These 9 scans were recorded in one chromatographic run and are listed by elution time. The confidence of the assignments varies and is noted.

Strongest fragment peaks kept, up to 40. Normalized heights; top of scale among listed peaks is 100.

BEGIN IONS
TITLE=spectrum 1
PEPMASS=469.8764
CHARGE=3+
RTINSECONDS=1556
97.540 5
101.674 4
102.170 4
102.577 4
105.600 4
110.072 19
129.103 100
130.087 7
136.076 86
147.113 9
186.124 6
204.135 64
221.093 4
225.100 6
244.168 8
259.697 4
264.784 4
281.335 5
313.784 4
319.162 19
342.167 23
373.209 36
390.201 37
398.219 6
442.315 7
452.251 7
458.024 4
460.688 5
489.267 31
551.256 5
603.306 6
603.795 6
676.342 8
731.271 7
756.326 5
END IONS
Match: YGSHDGNSTVADGK
ID confidence: secure
Calculated monoisotopic mass: 1406.6062 Da | Backbone bonds with an ion: 7 of 13 | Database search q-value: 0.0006
Annotated peaks: 147.113 (y1) | 204.135 (y2) | 319.162 (y3) | 390.201 (y4) | 489.267 (y5) | 221.093 (b2) | 731.271 (b7) | 129.103 (y1-18) | 130.087 (y1-17) | 186.124 (y2-18) | 225.100 (SH internal) | 110.072 (imm(H)) | 136.076 (imm(Y))

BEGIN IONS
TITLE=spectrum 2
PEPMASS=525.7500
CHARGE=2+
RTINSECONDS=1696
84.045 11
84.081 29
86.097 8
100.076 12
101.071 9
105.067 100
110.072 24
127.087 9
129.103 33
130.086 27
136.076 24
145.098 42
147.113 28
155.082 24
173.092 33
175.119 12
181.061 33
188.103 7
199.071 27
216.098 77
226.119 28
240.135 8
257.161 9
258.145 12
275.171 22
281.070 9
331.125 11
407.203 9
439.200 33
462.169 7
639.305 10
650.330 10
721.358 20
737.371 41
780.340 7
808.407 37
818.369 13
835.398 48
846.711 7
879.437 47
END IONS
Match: SQNTDMVQK
ID confidence: secure
Calculated monoisotopic mass: 1049.4812 Da | Backbone bonds with an ion: 4 of 8 | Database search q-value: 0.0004
Annotated peaks: 147.113 (y1) | 275.171 (y2) | 721.358 (y6) | 835.398 (y7) | 216.098 (b2) | 129.103 (y1-18) | 130.086 (y1-17) | 257.161 (y2-18) | 258.145 (y2-17) | 818.369 (y7-17) | 199.071 (b2-17) | 188.103 (a2) | 331.125 (NTD internal) | 462.169 (NTDM internal) | 84.045 (imm(Q-17)) | 84.081 (imm(K-17)) | 101.071 (imm(Q))

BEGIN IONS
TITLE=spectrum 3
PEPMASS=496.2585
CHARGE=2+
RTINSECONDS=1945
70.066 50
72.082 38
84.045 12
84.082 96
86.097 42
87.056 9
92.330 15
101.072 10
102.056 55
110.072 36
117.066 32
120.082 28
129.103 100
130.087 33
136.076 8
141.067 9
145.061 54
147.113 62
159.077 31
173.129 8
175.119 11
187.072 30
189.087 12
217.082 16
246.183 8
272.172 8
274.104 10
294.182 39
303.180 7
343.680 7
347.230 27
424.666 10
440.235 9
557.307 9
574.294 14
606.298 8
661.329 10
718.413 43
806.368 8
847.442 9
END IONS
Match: SGEGNSITVK
ID confidence: secure
Calculated monoisotopic mass: 990.4982 Da | Backbone bonds with an ion: 5 of 9 | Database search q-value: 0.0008
Annotated peaks: 147.113 (y1) | 246.183 (y2) | 347.230 (y3) | 718.413 (y7) | 145.061 (b2) | 274.104 (b3) | 129.103 (y1-18) | 130.087 (y1-17) | 117.066 (a2) | 72.082 (imm(V)) | 84.045 (imm(E-18)) | 84.082 (imm(K-17)) | 86.097 (imm(L/I)) | 87.056 (imm(N)) | 102.056 (imm(E))

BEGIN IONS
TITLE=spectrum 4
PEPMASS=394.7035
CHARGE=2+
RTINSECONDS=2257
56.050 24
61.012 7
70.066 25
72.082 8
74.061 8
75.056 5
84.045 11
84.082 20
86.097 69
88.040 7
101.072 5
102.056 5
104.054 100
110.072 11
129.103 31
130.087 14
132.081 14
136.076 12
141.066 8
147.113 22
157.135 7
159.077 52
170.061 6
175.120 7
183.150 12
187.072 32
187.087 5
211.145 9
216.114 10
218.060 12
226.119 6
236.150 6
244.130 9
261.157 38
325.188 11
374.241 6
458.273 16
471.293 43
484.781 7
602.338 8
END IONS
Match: DAMPINK
ID confidence: secure
Calculated monoisotopic mass: 787.3898 Da | Backbone bonds with an ion: 5 of 6 | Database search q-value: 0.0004
Annotated peaks: 147.113 (y1) | 261.157 (y2) | 374.241 (y3) | 471.293 (y4) | 236.150 (y4^2) | 602.338 (y5) | 187.072 (b2) | 129.103 (y1-18) | 130.087 (y1-17) | 244.130 (y2-17) | 88.040 (a1) | 159.077 (a2) | 183.150 (PI-28 internal) | 211.145 (PI internal) | 325.188 (PIN internal) | 70.066 (imm(P)) | 84.082 (imm(K-17)) | 86.097 (imm(L/I)) | 104.054 (imm(M))

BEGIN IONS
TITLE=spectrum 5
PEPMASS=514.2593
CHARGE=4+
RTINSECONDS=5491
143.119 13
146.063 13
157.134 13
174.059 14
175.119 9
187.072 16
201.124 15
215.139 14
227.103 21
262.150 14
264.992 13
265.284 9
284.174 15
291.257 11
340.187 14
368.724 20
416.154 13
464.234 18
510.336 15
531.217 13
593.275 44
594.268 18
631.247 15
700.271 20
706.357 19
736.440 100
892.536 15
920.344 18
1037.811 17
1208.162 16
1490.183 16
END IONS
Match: DYHNTSMALEGVPELLHK
ID confidence: probable
Calculated monoisotopic mass: 2052.9939 Da | Backbone bonds with an ion: 7 of 17 | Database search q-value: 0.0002
Annotated peaks: 284.174 (y2) | 510.336 (y4) | 736.440 (y6) | 368.724 (y6^2) | 892.536 (y8) | 416.154 (b3) | 631.247 (b5) | 920.344 (b8) | 700.271 (b6-18) | 340.187 (PEL internal)

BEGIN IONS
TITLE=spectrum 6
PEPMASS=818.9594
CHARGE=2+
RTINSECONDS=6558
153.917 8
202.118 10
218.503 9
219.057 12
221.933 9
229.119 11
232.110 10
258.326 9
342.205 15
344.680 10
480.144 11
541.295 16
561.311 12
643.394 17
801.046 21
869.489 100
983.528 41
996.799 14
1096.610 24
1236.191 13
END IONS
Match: IDIAQLNPEALGNIR
ID confidence: probable
Calculated monoisotopic mass: 1635.8944 Da | Backbone bonds with an ion: 6 of 14 | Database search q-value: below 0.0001
Annotated peaks: 643.394 (y6) | 869.489 (y8) | 983.528 (y9) | 1096.610 (y10) | 229.119 (b2) | 342.205 (b3) | 541.295 (b5)

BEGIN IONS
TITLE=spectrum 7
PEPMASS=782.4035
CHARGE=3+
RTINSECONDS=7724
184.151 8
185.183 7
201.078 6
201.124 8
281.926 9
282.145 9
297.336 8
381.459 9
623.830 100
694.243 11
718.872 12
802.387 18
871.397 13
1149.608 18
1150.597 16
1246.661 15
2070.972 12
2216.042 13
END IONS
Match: SLIEQC[Carbamidomethyl]SAPLPPSIFMELANK
ID confidence: uncertain
Annotated peaks: 1149.608 (y10) | 1246.661 (y11) | 623.830 (y11^2) | 201.124 (b2) | 871.397 (b8-18) | 282.145 (PPS internal)

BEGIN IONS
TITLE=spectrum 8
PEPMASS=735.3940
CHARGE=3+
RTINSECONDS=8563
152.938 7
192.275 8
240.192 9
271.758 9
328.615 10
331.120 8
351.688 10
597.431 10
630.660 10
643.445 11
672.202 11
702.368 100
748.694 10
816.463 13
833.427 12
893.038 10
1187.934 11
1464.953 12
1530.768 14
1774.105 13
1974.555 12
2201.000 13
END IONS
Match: MPSLFISGLSDQLIPPVMMK
ID confidence: uncertain
Annotated peaks: 702.368 (y6) | 351.688 (y6^2) | 833.427 (b8)

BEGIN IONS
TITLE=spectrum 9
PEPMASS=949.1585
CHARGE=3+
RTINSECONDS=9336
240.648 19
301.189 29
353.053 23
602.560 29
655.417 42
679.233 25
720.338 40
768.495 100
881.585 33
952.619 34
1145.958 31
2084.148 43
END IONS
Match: LGLC[Carbamidomethyl]EFPENDQFSNLEALLIQIGPK
ID confidence: probable
Calculated monoisotopic mass: 2844.4368 Da | Backbone bonds with an ion: 6 of 24 | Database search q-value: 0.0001
Annotated peaks: 301.189 (y3) | 655.417 (y6) | 768.495 (y7) | 881.585 (y8) | 952.619 (y9) | 720.338 (b6)

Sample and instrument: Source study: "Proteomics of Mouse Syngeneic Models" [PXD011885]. The sample is from Mus musculus. The sample: strain: F9; tumor type: teratocarcinoma; extract: membrane-enriched fraction. Cleaved with trypsin. The instrument in this experiment was Q Exactive; ions were fragmented by HCD.